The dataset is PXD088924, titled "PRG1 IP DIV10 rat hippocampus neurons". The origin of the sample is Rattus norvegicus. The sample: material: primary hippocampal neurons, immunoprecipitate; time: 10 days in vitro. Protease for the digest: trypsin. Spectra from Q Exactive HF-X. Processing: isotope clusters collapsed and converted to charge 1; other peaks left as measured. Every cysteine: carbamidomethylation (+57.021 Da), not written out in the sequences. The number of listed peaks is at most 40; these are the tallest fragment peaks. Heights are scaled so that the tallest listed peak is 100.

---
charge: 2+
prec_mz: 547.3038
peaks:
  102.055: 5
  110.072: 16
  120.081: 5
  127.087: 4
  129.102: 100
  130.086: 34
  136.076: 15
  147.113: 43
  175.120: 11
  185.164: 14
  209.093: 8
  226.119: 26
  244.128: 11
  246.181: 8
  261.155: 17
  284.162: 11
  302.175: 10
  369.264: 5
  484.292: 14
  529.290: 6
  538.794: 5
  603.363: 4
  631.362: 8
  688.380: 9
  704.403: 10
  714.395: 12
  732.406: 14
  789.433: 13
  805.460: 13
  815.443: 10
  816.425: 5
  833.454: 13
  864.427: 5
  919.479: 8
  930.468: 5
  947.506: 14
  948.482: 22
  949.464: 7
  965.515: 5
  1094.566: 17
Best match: VIRDFTTNK
Confidence: almost certain
Monoisotopic mass: 1092.5928 Da | Explained intensity: 63% | Bond coverage: 6 of 8 | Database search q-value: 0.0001 | From protein: ELAV-like protein (Elavl3, A0A8I6ATM0) | Residues whose order the peaks leave open: V1-R3
Matched peaks: 120.081 imm F, 129.102 y1-H2O+, 130.086 y1-NH3+, 147.113 y1+, 185.164 a2+, 244.128 y2-NH3+, 261.155 y2+, 369.264 b3+, 484.292 b4+, 538.794 parent-NH3++, 603.363 a5+, 631.362 b5+, 714.395 b6-H2O+, 732.406 b6+, 805.460 a7+, 815.443 b7-H2O+, 816.425 b7-NH3+, 833.454 b7+, 864.427 y7-NH3+, 930.468 b8-NH3+, 947.506 b8+